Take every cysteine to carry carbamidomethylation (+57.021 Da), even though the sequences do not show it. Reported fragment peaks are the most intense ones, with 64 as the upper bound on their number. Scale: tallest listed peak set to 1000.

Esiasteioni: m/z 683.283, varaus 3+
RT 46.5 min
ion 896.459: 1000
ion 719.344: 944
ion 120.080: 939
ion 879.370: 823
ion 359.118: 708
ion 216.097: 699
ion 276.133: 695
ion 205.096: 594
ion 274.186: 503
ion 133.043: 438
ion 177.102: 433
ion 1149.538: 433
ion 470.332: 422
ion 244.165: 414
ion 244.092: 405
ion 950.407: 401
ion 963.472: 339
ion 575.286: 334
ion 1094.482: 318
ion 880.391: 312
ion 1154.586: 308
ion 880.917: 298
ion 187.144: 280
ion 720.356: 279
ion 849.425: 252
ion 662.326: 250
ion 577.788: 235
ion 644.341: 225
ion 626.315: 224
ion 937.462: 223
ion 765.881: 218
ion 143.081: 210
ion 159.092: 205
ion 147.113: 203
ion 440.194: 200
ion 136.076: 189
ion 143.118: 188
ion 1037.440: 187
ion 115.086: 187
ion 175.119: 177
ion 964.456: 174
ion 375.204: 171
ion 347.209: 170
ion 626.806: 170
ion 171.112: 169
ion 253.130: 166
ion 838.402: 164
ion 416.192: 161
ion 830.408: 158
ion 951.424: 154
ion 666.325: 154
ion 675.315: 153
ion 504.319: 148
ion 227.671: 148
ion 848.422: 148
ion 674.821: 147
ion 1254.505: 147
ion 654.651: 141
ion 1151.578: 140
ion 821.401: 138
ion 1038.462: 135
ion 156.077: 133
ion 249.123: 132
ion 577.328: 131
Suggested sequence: GFAVTGCTCGSACGSWDVR (99%)
Modifications: only the fixed ones
Formula: C83H126N26O29S3
Theoretical neutral mass: 2046.8346 Da
Explained intensity: 45%
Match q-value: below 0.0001
From protein: Resistin (RETN, Q9HD89)
Protein positions: 66-84
Protein's organism: Homo sapiens
Order taken from the database: G1-F2, T5-T8, W16-D17
Fragment annotation:
175.119  y1
274.186  y2
575.286  y4
662.326  y5
719.344  y6
879.370  y7
440.194  y7^2+
950.407  y8
1037.440  y9
1094.482  y10
1254.505  y11
205.096  b2
276.133  b3
375.204  b4
177.102  a2
347.209  a4
216.097  int(GSA)
120.080  imm(F)
133.043  imm(C(cam))
159.092  imm(W)

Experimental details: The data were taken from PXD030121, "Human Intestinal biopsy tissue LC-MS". Species: Homo sapiens. Proteomic analysis of colon biopsy tissue from ulcerative colitis patients, comparing responders and non-responders to infliximab, and severe versus mild disease without infliximab history. The aim is to identify candidate drug targets and predictors of non-response to infliximab. Experimental condition: material: colon biopsy tissue; clinical group: severe ulcerative colitis; treatment: none (no infliximab history). Proteins were subjected to digestion with trypsin. Tandem mass spectra were obtained on Orbitrap Exploris 480 by means of HCD fragmentation.